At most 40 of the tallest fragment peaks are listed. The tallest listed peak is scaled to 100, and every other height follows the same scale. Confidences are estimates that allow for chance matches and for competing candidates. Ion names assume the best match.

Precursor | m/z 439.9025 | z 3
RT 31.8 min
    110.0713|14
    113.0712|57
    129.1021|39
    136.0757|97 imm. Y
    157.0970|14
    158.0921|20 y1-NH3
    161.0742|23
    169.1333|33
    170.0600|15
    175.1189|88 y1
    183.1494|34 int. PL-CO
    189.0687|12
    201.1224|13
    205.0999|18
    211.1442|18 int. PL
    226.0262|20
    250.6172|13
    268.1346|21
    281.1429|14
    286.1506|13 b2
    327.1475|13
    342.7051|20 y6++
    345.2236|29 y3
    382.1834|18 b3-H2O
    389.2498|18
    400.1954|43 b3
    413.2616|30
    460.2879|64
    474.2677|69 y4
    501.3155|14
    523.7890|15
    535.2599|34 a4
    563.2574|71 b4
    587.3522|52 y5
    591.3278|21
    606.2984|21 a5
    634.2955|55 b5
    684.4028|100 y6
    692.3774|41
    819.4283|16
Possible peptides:
1) ERNYAPLEAVR - 0.99
Chemical formula: C57H92N18O18
Intensity explained: 59%
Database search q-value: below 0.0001
Protein match: Large ribosomal subunit protein uL1 (rplA, A0ABY6I9X2)
Position in protein: 17-27
Stretches of unproven order: E1-R2, A9-V10

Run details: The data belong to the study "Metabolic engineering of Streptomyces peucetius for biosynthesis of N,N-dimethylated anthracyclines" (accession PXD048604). Sample organism: Streptomyces peucetius subsp. caesius. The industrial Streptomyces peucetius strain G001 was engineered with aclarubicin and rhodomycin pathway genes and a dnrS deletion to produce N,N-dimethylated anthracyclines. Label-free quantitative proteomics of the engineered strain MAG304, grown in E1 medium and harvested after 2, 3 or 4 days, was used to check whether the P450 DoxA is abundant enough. Proteolysis was carried out with trypsin. Mass spectrometer Q Exactive HF, fragmentation HCD.